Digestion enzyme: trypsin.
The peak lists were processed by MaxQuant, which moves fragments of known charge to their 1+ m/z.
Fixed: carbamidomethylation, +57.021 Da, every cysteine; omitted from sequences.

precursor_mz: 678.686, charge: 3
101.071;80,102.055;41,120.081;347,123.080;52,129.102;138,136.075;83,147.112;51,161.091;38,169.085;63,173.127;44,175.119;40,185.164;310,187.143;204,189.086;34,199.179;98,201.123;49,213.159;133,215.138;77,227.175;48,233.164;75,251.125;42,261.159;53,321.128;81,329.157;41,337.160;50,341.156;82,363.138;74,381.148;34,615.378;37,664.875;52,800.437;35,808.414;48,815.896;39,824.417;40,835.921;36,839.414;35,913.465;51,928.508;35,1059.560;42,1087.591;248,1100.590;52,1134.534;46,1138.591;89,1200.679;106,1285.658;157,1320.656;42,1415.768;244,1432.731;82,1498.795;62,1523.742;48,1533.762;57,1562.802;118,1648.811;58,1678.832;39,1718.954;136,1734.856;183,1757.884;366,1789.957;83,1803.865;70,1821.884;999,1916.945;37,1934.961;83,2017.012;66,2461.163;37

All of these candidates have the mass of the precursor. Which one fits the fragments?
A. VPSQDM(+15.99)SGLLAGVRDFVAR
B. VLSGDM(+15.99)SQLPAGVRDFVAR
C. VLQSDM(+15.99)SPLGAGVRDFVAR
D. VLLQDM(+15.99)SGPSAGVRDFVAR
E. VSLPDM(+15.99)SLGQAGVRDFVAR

Candidate B.

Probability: 0.99
Fragment ions: immonium Q 101.07, immonium F 120.08, internal LS-28 173.13, y1 175.12, a2 185.16, internal LS 201.12, b2 213.16, y12(2+) 664.88, y15(2+) 839.41, y10 1087.59, y11 1200.68, y13 1415.77, y14 1562.80, y16 1734.86, y17-64 1757.88, y17-18 1803.87, y17 1821.88, y18-18 1916.95, y18 1934.96